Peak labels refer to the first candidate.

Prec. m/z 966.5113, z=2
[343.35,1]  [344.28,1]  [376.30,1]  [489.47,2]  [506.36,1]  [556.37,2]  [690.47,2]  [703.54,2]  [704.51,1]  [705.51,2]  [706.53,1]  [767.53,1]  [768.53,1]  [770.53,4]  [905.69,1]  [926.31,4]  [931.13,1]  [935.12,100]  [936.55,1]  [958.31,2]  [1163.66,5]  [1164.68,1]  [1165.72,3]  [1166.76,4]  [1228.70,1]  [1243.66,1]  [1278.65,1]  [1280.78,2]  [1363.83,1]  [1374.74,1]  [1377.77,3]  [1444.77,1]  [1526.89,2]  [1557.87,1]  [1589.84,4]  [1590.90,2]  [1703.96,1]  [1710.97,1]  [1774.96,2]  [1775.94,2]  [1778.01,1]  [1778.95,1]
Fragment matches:
343.35 b1
376.30 y1
489.47 y2
705.51 y4
706.53 y4 13C
958.31 prec-NH3++
1165.72 y8
1589.84 y11
1590.90 y11 13C
Proposed peptides: {"[TMT6plex]-LYM[Oxidation]NPYAESELK[TMT6plex]": "90%"}
Modified residues: a TMT 6/10/11-plex tag on the N-terminus, oxidation on M3 and a TMT 6/10/11-plex tag on K12; Molecular formula: C82[13C]8H140N16[15N]2O26S; Precursor mass error: -1.8 ppm; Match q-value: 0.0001; Protein match: Intermembrane lipid transfer protein VPS13C (VPS13C, Q709C8); Position in protein: 305-316; Organism: Homo sapiens; Residues the ladder does not order: Y2-N4, P5-E8, S9-E10

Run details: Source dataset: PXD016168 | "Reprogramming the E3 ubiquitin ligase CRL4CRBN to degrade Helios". This sample is of Homo sapiens origin. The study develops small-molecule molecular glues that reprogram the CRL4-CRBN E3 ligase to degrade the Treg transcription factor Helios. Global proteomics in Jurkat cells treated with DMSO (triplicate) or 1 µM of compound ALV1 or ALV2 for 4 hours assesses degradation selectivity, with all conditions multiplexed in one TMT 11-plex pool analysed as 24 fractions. The sample: run type: fraction series; strain: Jurkat; material: cells; health: T-cell acute lymphoblastic leukemia cell line; time: 4 hours; tmt channels: vehicle (DMSO) x3, ALV1 1 µM, ALV2 1 µM; fraction: 17. The sample was digested using trypsin. Spectra from Orbitrap Fusion Lumos, fragmentation method CID. Fragments were measured at unit resolution, so match them within 0.5 m/z.